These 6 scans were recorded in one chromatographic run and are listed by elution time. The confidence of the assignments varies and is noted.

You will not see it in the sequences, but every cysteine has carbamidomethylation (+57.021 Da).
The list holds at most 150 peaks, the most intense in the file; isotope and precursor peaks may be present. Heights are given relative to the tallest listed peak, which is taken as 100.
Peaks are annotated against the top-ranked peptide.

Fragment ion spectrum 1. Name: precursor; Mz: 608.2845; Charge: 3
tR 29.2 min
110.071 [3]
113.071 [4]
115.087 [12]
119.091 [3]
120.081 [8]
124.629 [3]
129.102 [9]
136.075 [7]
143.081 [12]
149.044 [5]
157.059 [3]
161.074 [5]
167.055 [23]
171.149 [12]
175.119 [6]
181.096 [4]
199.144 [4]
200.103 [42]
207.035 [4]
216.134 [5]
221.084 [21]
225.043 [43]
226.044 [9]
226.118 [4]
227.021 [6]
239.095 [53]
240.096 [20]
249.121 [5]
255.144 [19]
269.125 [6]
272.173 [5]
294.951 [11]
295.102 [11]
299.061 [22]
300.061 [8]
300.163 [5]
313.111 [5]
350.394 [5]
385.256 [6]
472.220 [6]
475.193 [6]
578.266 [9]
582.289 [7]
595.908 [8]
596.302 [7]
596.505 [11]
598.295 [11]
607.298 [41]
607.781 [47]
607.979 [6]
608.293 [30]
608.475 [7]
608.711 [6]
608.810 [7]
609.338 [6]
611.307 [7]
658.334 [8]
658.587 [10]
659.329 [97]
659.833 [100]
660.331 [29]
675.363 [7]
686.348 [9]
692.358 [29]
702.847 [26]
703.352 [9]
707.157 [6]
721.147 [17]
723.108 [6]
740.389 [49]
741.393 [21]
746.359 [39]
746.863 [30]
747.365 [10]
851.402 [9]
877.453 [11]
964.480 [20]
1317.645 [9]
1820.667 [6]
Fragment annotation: {"175.119": "y1", "272.173": "y2", "385.256": "y3", "740.389": "y6", "877.453": "y7", "964.480": "y8", "582.289": "y10²⁺", "1317.645": "y12", "659.329": "y12²⁺", "702.847": "y13²⁺", "746.359": "y14²⁺", "143.081": "b2", "200.103": "b3", "255.144": "y2-NH3", "115.087": "a2", "226.118": "PGA internal", "578.266": "PGAQSH internal", "110.071": "H immonium", "659.833": "y12²⁺ M+1", "660.331": "y12²⁺ M+2", "703.352": "y13²⁺ M+1", "741.393": "y6 M+1", "746.863": "y14²⁺ M+1", "747.365": "y14²⁺ M+2"}
Suggested sequence: AAGMSSPGAQSHPEELPR with an M+1 precursor
Match probability: 0.90
Calculated monoisotopic mass: 1820.8475 Da | Neutral mass: 1821.832 Da (M+1 peak)

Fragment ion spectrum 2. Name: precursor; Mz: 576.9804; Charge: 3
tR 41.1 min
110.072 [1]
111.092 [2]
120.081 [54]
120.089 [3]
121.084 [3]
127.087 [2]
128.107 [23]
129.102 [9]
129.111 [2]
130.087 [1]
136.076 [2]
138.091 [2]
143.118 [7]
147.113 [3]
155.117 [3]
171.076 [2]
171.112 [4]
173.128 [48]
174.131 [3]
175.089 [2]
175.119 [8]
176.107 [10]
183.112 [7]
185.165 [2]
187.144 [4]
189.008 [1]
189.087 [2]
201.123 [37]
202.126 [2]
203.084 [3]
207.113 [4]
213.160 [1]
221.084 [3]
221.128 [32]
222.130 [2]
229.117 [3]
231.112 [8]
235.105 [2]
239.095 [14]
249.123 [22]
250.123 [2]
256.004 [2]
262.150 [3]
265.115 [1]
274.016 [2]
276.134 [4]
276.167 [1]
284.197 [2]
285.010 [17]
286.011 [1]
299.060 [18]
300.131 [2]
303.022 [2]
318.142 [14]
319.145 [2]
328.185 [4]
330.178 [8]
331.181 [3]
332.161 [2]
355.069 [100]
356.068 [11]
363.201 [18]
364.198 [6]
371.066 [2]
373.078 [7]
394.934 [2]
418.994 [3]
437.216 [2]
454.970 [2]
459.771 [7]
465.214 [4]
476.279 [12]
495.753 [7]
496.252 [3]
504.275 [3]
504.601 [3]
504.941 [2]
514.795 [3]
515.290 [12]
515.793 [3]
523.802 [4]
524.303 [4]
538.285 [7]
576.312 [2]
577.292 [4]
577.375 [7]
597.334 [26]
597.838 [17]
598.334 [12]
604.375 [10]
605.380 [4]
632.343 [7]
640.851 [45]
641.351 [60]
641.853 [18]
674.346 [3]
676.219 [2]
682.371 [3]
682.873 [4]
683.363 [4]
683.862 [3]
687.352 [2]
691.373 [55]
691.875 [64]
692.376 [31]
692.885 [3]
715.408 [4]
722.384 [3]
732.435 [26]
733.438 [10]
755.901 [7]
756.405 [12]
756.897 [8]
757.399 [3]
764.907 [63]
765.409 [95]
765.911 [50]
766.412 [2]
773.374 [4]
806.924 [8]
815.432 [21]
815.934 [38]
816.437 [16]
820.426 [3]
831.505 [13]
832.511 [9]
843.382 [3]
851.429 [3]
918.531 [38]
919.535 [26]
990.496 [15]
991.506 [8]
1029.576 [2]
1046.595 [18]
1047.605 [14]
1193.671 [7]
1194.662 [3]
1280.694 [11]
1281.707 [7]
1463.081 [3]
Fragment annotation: {"175.119": "y1", "262.150": "y2", "363.201": "y3", "476.279": "y4", "604.375": "y5", "732.435": "y6", "831.505": "y7", "918.531": "y8", "459.771": "y8²⁺", "1046.595": "y9", "523.802": "y9²⁺", "1193.671": "y10", "597.334": "y10²⁺", "1280.694": "y11", "640.851": "y11²⁺", "691.373": "y12²⁺", "764.907": "y13²⁺", "815.432": "y14²⁺", "201.123": "b2", "715.408": "y6-NH3", "1029.576": "y9-NH3", "514.795": "y9-H2O²⁺", "515.290": "y9-NH3²⁺", "632.343": "y11-NH3²⁺", "682.371": "y12-H2O²⁺", "755.901": "y13-H2O²⁺", "806.924": "y14-NH3²⁺", "183.112": "b2-H2O", "330.178": "b3-H2O", "173.128": "a2", "171.076": "TS-H2O internal", "189.087": "TS internal", "207.113": "SF-CO internal", "221.128": "TF-CO internal", "231.112": "TF-H2O internal", "235.105": "SF internal", "249.123": "TF internal", "276.134": "FQ internal", "120.081": "F immonium", "121.084": "F immonium M+1", "174.131": "a2 M+1", "202.126": "b2 M+1", "222.130": "TF-CO internal M+1", "331.181": "b3-H2O M+1", "515.793": "y9-NH3²⁺ M+1", "524.303": "y9²⁺ M+1", "597.838": "y10²⁺ M+1", "598.334": "y10²⁺ M+2", "605.380": "y5 M+1", "641.351": "y11²⁺ M+1", "641.853": "y11²⁺ M+2", "682.873": "y12-H2O²⁺ M+1", "691.875": "y12²⁺ M+1", "692.376": "y12²⁺ M+2", "733.438": "y6 M+1", "756.405": "y13-H2O²⁺ M+1", "765.409": "y13²⁺ M+1", "765.911": "y13²⁺ M+2", "766.412": "y13²⁺ M+3", "815.934": "y14²⁺ M+1", "816.437": "y14²⁺ M+2", "832.511": "y7 M+1", "919.535": "y8 M+1", "1047.605": "y9 M+1", "1281.707": "y11 M+1"}
Suggested sequence: VTFTSFQSVQKITSR
Match probability: 0.99
Calculated monoisotopic mass: 1727.9206 Da | Precursor mass error: -0.7 ppm | Neutral mass: 1727.919 Da

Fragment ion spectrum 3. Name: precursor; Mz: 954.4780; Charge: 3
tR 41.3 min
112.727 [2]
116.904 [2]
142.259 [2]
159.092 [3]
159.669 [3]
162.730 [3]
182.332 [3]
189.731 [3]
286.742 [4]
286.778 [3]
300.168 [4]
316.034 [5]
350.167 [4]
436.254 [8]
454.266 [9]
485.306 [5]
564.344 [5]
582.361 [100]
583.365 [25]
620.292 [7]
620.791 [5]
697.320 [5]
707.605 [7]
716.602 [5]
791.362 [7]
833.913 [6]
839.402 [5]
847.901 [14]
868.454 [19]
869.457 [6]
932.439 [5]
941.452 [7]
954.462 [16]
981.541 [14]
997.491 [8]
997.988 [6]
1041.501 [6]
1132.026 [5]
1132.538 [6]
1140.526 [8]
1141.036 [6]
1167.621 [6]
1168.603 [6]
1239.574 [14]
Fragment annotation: {"485.306": "y4", "582.361": "y5", "868.454": "y8", "981.541": "y9", "1167.621": "y10", "697.320": "b6", "1239.574": "b12", "620.292": "b12²⁺", "791.362": "b16²⁺", "847.901": "b17²⁺", "997.491": "b19²⁺", "1140.526": "b22²⁺", "839.402": "b17-NH3²⁺", "932.439": "b18-NH3²⁺", "1132.026": "b22-NH3²⁺", "300.168": "LW internal", "436.254": "PPLQ internal", "159.092": "W immonium", "583.365": "y5 M+1", "620.791": "b12²⁺ M+1", "869.457": "y8 M+1", "997.988": "b19²⁺ M+1", "1141.036": "b22²⁺ M+1"}
Suggested sequence: KQHSTN[Deamidated]GLSGNNPTSGLWINGDPPLQK
Match probability: 0.70
Competing matches: KQHSTNGLSGNN[Deamidated]PTSGLWINGDPPLQK, probability 0.10; something unlisted, probability 0.20
Neutral mass: 2860.412 Da

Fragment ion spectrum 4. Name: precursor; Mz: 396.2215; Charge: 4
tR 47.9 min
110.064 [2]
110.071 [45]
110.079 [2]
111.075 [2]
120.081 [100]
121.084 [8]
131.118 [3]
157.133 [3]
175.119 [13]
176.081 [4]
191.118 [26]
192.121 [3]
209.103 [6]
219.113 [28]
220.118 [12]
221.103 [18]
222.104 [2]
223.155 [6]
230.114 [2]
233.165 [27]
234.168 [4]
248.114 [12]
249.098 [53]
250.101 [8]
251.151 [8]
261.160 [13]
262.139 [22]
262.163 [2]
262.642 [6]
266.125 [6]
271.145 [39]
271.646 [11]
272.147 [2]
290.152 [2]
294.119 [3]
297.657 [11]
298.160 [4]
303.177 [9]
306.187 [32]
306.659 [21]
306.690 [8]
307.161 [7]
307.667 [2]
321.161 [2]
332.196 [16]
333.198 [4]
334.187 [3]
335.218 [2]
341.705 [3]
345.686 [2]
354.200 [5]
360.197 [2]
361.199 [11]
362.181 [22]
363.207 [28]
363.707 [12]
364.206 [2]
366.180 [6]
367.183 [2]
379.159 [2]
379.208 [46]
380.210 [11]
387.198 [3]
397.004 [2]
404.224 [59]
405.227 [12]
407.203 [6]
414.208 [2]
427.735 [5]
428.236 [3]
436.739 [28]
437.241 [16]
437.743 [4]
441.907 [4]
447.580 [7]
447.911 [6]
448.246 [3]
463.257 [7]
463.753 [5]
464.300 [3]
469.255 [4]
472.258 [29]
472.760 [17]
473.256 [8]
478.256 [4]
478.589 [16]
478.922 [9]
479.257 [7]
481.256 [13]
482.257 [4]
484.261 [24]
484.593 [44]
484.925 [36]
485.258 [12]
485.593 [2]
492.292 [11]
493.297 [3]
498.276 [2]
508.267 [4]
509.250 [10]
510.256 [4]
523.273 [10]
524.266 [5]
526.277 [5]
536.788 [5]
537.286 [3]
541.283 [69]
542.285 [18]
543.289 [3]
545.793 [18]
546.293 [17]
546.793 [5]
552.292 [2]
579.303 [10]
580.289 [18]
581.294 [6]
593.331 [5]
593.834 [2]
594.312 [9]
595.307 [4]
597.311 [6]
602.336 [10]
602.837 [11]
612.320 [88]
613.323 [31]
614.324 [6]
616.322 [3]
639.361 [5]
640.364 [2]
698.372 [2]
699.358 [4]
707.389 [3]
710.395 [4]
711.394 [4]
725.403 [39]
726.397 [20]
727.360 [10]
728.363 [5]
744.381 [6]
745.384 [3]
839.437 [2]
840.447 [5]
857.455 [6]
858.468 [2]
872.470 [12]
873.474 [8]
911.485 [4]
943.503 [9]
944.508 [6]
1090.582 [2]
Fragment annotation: {"175.119": "y1", "303.177": "y2", "404.224": "y3", "541.283": "y4", "271.145": "y4²⁺", "612.320": "y5", "725.403": "y6", "363.207": "y6²⁺", "872.470": "y7", "436.739": "y7²⁺", "943.503": "y8", "472.258": "y8²⁺", "1090.582": "y9", "545.793": "y9²⁺", "602.336": "y10²⁺", "447.580": "y11³⁺", "379.208": "b3", "492.292": "b4", "639.361": "b5", "710.395": "b6", "387.198": "y3-NH3", "523.273": "y4-H2O", "262.139": "y4-H2O²⁺", "594.312": "y5-H2O", "297.657": "y5-H2O²⁺", "707.389": "y6-H2O", "354.200": "y6-H2O²⁺", "427.735": "y7-H2O²⁺", "463.257": "y8-H2O²⁺", "536.788": "y9-H2O²⁺", "593.331": "y10-H2O²⁺", "361.199": "b3-H2O", "362.181": "b3-NH3", "464.300": "a4", "191.118": "FA-CO internal", "209.103": "AH internal", "219.113": "FA internal", "223.155": "HL-CO internal", "230.114": "TQ internal", "233.165": "LF-CO internal", "251.151": "HL internal", "261.160": "LF internal", "266.125": "QH internal", "332.196": "LFA internal", "366.180": "FAF internal", "469.255": "HLFA internal", "526.277": "QHLF internal", "110.071": "H immonium", "120.081": "F immonium", "111.075": "H immonium M+1", "121.084": "F immonium M+1", "192.121": "FA-CO internal M+1", "234.168": "LF-CO internal M+1", "262.163": "LF internal M+1", "262.642": "y4-H2O²⁺ M+1", "271.646": "y4²⁺ M+1", "272.147": "y4²⁺ M+2", "298.160": "y5-H2O²⁺ M+1", "333.198": "LFA internal M+1", "363.707": "y6²⁺ M+1", "364.206": "y6²⁺ M+2", "367.183": "FAF internal M+1", "380.210": "b3 M+1", "405.227": "y3 M+1", "428.236": "y7-H2O²⁺ M+1", "437.241": "y7²⁺ M+1", "437.743": "y7²⁺ M+2", "447.911": "y11³⁺ M+1", "448.246": "y11³⁺ M+2", "472.760": "y8²⁺ M+1", "493.297": "b4 M+1", "537.286": "y9-H2O²⁺ M+1", "542.285": "y4 M+1", "543.289": "y4 M+2", "546.293": "y9²⁺ M+1", "546.793": "y9²⁺ M+2", "593.834": "y10-H2O²⁺ M+1", "602.837": "y10²⁺ M+1", "613.323": "y5 M+1", "614.324": "y5 M+2", "640.364": "b5 M+1", "873.474": "y7 M+1", "944.508": "y8 M+1"}
Suggested sequence: LQHLFAFLAHTQR
Match probability: 0.99
Calculated monoisotopic mass: 1580.8576 Da | Precursor mass error: -0.4 ppm | Neutral mass: 1580.857 Da

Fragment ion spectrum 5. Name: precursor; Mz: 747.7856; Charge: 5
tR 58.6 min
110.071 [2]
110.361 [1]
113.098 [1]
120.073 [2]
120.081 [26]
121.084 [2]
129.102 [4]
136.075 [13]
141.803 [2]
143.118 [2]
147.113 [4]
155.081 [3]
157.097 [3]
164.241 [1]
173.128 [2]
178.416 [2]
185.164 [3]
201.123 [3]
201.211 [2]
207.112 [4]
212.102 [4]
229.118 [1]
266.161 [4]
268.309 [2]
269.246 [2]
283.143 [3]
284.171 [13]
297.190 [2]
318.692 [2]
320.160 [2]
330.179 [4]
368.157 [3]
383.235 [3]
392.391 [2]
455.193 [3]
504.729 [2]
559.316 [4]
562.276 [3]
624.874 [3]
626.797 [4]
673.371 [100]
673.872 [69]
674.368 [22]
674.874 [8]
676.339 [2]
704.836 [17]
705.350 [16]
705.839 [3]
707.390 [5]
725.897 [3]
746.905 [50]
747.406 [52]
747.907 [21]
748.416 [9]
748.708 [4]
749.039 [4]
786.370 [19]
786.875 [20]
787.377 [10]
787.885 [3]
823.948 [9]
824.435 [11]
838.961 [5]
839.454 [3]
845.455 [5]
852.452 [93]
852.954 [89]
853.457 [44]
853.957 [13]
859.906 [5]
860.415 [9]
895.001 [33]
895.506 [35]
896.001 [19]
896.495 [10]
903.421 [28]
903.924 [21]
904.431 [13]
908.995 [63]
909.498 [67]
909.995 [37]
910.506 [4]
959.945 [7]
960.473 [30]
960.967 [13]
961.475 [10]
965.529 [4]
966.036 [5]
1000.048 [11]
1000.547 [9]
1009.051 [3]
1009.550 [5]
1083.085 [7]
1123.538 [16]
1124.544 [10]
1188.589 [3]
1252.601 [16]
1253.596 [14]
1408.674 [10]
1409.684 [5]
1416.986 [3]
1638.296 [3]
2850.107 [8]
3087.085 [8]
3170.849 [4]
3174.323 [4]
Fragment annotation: {"147.113": "y1", "284.171": "y2", "383.235": "y3", "845.455": "y7", "960.473": "y8", "1123.538": "y9", "562.276": "y9²⁺", "1252.601": "y10", "626.797": "y10²⁺", "676.339": "y11²⁺", "1408.674": "y12", "704.836": "y12²⁺", "786.370": "y13²⁺", "859.906": "y14²⁺", "903.421": "y15²⁺", "559.316": "b10²⁺", "673.371": "b12²⁺", "823.948": "b15²⁺", "852.452": "b16²⁺", "908.995": "b17²⁺", "965.529": "b18²⁺", "1009.051": "b19²⁺", "129.102": "y1-H2O", "266.161": "y2-H2O", "1188.589": "y10-CH4SO", "1000.048": "b19-H2O²⁺", "155.081": "GP internal", "157.097": "GV internal", "173.128": "LS-CO internal", "201.123": "LS internal", "212.102": "PGG internal", "229.118": "ID internal", "320.160": "GVY internal", "368.157": "FYG internal", "455.193": "SFYG internal", "110.071": "H immonium", "120.081": "F immonium", "136.075": "Y immonium", "121.084": "F immonium M+1", "673.872": "b12²⁺ M+1", "674.368": "b12²⁺ M+2", "674.874": "b12²⁺ M+3", "786.875": "y13²⁺ M+1", "787.377": "y13²⁺ M+2", "787.885": "y13²⁺ M+3", "852.954": "b16²⁺ M+1", "853.457": "b16²⁺ M+2", "853.957": "b16²⁺ M+3", "860.415": "y14²⁺ M+1", "903.924": "y15²⁺ M+1", "904.431": "y15²⁺ M+2", "909.498": "b17²⁺ M+1", "909.995": "b17²⁺ M+2", "961.475": "y8 M+1", "966.036": "b18²⁺ M+1", "1000.547": "b19-H2O²⁺ M+1", "1009.550": "b19²⁺ M+1", "1124.544": "y9 M+1", "1253.596": "y10 M+1", "1409.684": "y12 M+1"}
Suggested sequence: AGPFRRLGVYIDFPGGILSFYGVEYDTM[Oxidation]TLVHK
Match probability: 0.99
Calculated monoisotopic mass: 3733.8967 Da | Precursor mass error: -1.4 ppm | Neutral mass: 3733.892 Da

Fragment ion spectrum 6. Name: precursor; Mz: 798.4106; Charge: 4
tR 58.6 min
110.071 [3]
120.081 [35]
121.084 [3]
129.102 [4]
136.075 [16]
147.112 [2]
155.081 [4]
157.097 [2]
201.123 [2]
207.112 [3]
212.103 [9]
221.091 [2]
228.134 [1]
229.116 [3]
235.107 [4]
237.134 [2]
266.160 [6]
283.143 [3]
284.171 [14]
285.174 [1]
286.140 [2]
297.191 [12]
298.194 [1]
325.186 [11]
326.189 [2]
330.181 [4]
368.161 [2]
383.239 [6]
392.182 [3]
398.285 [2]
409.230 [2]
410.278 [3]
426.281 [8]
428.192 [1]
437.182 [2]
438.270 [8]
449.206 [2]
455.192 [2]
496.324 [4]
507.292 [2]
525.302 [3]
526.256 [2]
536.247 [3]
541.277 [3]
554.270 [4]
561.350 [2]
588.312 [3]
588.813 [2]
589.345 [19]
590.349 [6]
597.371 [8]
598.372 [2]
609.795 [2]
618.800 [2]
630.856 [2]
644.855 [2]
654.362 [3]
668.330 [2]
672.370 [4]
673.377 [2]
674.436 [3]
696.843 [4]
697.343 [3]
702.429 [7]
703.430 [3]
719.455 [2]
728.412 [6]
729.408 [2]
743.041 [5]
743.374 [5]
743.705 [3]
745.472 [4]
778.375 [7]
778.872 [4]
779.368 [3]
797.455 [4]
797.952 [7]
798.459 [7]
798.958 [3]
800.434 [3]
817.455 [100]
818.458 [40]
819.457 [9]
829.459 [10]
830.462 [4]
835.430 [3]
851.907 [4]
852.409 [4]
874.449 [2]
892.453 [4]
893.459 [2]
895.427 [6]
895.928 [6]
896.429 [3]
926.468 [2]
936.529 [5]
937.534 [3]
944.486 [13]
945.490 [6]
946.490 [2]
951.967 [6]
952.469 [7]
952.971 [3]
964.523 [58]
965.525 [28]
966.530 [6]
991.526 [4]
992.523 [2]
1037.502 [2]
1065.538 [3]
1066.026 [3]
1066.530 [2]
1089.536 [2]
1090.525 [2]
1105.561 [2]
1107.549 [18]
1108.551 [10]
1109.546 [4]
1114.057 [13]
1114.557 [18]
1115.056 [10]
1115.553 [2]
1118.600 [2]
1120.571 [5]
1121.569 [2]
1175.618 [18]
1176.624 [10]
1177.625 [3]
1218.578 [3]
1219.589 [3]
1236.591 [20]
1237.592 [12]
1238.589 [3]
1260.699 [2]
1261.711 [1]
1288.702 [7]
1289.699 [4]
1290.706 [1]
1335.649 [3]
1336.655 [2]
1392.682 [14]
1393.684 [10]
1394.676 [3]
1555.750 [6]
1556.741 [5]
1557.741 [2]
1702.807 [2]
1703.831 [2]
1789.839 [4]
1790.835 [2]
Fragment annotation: {"147.112": "y1", "284.171": "y2", "383.239": "y3", "496.324": "y4", "597.371": "y5", "728.412": "y6", "829.459": "y7", "944.486": "y8", "1107.549": "y9", "1236.591": "y10", "618.800": "y10²⁺", "1335.649": "y11", "668.330": "y11²⁺", "1392.682": "y12", "696.843": "y12²⁺", "1555.750": "y13", "778.375": "y13²⁺", "1702.807": "y14", "851.907": "y14²⁺", "1789.839": "y15", "895.427": "y15²⁺", "951.967": "y16²⁺", "1065.538": "y19²⁺", "1114.057": "y20²⁺", "743.041": "y20³⁺", "426.281": "b4", "589.345": "b5", "702.429": "b6", "817.455": "b7", "409.230": "b7²⁺", "964.523": "b8", "1118.600": "b10", "1175.618": "b11", "588.312": "b11²⁺", "1288.702": "b12", "644.855": "b12²⁺", "129.102": "y1-H2O", "266.160": "y2-H2O", "926.468": "y8-H2O", "1089.536": "y9-H2O", "1090.525": "y9-NH3", "1218.578": "y10-H2O", "609.795": "y10-H2O²⁺", "800.434": "b7-NH3", "398.285": "a4", "561.350": "a5", "674.436": "a6", "936.529": "a8", "1260.699": "a12", "155.081": "PG internal", "157.097": "GV internal", "201.123": "LS internal", "207.112": "SF-CO internal", "212.103": "PGG internal", "221.091": "YG internal", "228.134": "GGI internal", "229.116": "ID internal", "235.107": "SF internal", "237.134": "VH internal", "286.140": "GVE internal", "325.186": "PGGI internal", "368.161": "FYG internal", "392.182": "YID internal", "438.270": "PGGIL internal", "455.192": "SFYG internal", "525.302": "PGGILS internal", "110.071": "H immonium", "120.081": "F immonium", "136.075": "Y immonium", "121.084": "F immonium M+1", "285.174": "y2 M+1", "326.189": "PGGI internal M+1", "588.813": "b11²⁺ M+1", "590.349": "b5 M+1", "598.372": "y5 M+1", "697.343": "y12²⁺ M+1", "703.430": "b6 M+1", "743.374": "y20³⁺ M+1", "743.705": "y20³⁺ M+2", "778.872": "y13²⁺ M+1", "779.368": "y13²⁺ M+2", "818.458": "b7 M+1", "819.457": "b7 M+2", "830.462": "y7 M+1", "852.409": "y14²⁺ M+1", "895.928": "y15²⁺ M+1", "896.429": "y15²⁺ M+2", "937.534": "a8 M+1", "945.490": "y8 M+1", "946.490": "y8 M+2", "952.469": "y16²⁺ M+1", "952.971": "y16²⁺ M+2", "965.525": "b8 M+1", "966.530": "b8 M+2", "1108.551": "y9 M+1", "1109.546": "y9 M+2", "1114.557": "y20²⁺ M+1", "1115.056": "y20²⁺ M+2", "1115.553": "y20²⁺ M+3", "1176.624": "b11 M+1", "1177.625": "b11 M+2", "1219.589": "y10-H2O M+1", "1237.592": "y10 M+1", "1238.589": "y10 M+2", "1261.711": "a12 M+1", "1289.699": "b12 M+1", "1290.706": "b12 M+2", "1336.655": "y11 M+1", "1393.684": "y12 M+1", "1394.676": "y12 M+2", "1556.741": "y13 M+1", "1557.741": "y13 M+2", "1790.835": "y15 M+1"}
Suggested sequence: RLGVYIDFPGGILSFYGVEYDTMTLVHK
Match probability: 0.99
Calculated monoisotopic mass: 3189.6209 Da | Precursor mass error: -2.4 ppm | Neutral mass: 3189.613 Da

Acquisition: Organism(s): Homo sapiens. Protein digestion was performed with trypsin. Fragmentation was carried out by HCD.